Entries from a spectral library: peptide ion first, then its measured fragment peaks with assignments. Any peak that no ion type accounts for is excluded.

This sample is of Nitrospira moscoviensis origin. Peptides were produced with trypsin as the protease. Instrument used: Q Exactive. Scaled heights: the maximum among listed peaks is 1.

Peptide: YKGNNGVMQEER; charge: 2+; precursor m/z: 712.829
(136.07,0.290) imm(Y),
(175.12,0.250) y1,
(304.16,0.277) y2,
(692.30,0.330) y5,
(848.38,0.332) y7,
(1076.46,0.184) y9,
(1133.50,1.000) y10
Confidence: very high, 99%

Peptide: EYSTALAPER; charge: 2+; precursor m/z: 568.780
(84.04,0.125) imm(E-H2O),
(86.10,0.916) imm(L/I),
(102.05,0.241) a1,
(112.09,0.070) imm(R-NH3),
(136.08,0.532) imm(Y),
(145.10,0.047) internal TA-CO,
(155.08,0.043) internal TA-H2O,
(157.13,0.526) internal AL-CO,
(161.09,0.085) internal ST-CO,
(171.08,0.185) internal ST-H2O,
(173.09,0.114) internal TA,
(175.12,0.462) y1,
(185.13,0.387) internal AL,
(189.09,0.041) internal ST,
(227.10,0.065) internal PE,
(242.11,0.123) internal STA-H2O,
(260.12,0.041) internal STA,
(265.12,1.000) a2,
(275.10,0.191) b2-H2O,
(293.11,0.107) b2,
(362.13,0.151) b3-H2O,
(384.19,0.366) y3-NH3,
(401.21,0.556) y3,
(455.22,0.084) y4-NH3,
(463.18,0.063) b4-H2O,
(472.25,0.788) y4,
(585.33,0.818) y5,
(656.37,0.520) y6,
(757.42,0.296) y7,
(844.45,0.639) y8
Confidence: very high, 99%

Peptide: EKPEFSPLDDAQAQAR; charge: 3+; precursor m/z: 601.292
(158.09,0.067) y1-NH3,
(159.08,0.083) internal DA-CO,
(175.12,0.342) y1,
(183.15,0.218) internal PL-CO,
(185.09,0.054) internal SP,
(187.07,0.059) internal DA,
(199.11,0.131) internal PE-CO,
(200.10,0.160) internal AQ,
(211.14,0.109) internal PL,
(227.10,0.487) internal PE,
(229.13,0.073) y2-NH3,
(231.06,0.095) internal DD,
(240.13,0.452) b2-H2O,
(246.15,0.208) y2,
(258.14,0.089) b2,
(271.14,0.055) internal AQA,
(302.10,0.046) internal DDA,
(326.17,0.281) internal PLD,
(355.20,0.065) b3,
(357.19,0.105) y3-NH3,
(374.17,0.283) internal PEF,
(374.21,0.282) y3,
(399.19,0.129) b7-H2O^2,
(413.20,0.066) internal SPLD,
(428.22,0.075) y4-NH3,
(441.19,0.207) internal PLDD,
(445.25,1.000) y4,
(461.20,0.189) internal PEFS,
(466.23,0.058) b4-H2O,
(556.28,0.229) y5-NH3,
(558.26,0.059) internal PEFSP,
(573.31,0.747) y5,
(613.30,0.082) b5-H2O,
(627.32,0.080) y6-NH3,
(644.34,0.514) y6,
(700.33,0.311) b6-H2O,
(718.34,0.216) b6,
(742.35,0.058) y7-NH3,
(759.37,0.375) y7,
(856.38,0.078) y8-H2O,
(857.37,0.091) y8-NH3,
(874.40,0.562) y8,
(987.48,0.103) y9,
(1084.53,0.073) y10,
(1158.53,0.057) b10
Confidence: very high, 99%

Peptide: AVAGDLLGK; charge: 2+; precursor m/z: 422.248
(72.08,0.817) imm(V),
(84.08,0.156) imm(K-NH3),
(86.10,0.480) imm(L/I),
(101.07,0.037) internal AG-CO,
(129.07,0.026) internal AG,
(129.10,0.142) y1-H2O,
(130.09,0.062) y1-NH3,
(143.12,1.000) a2,
(147.11,0.078) y1,
(171.11,0.326) b2,
(186.12,0.019) y2-H2O,
(187.11,0.028) y2-NH3,
(204.13,0.150) y2,
(244.09,0.114) internal AGD,
(286.14,0.051) internal GDL,
(317.22,0.083) y3,
(357.17,0.110) internal AGDL,
(430.30,0.048) y4,
(602.34,0.058) y6,
(673.39,0.125) y7
Confidence: very high, 99%

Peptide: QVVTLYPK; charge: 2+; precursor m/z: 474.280
(70.07,0.295) imm(P),
(72.08,0.593) imm(V),
(74.06,0.038) imm(T),
(84.04,0.074) imm(Q-NH3),
(84.08,0.213) imm(K-NH3),
(86.10,0.767) imm(L/I),
(101.07,0.059) a1,
(129.10,0.225) y1-H2O,
(130.09,0.099) y1-NH3,
(136.08,1.000) imm(Y),
(147.11,0.256) y1,
(173.13,0.059) internal VT-CO,
(183.11,0.279) internal VT-H2O,
(187.14,0.039) internal TL-CO,
(200.14,0.173) a2,
(201.12,0.090) internal VT,
(210.12,0.077) b2-H2O,
(215.14,0.038) internal TL,
(226.15,0.112) y2-H2O,
(228.13,0.030) b2,
(244.16,0.687) y2,
(309.19,0.042) b3-H2O,
(327.20,0.151) b3,
(407.23,0.130) y3,
(410.24,0.046) b4-H2O,
(411.22,0.031) b4-NH3,
(465.28,0.077) precursor-H2O^2,
(520.31,0.034) y4,
(523.32,0.087) b5-H2O,
(621.36,0.119) y5,
(686.38,0.040) b6-H2O,
(720.43,0.061) y6
Confidence: very high, 99%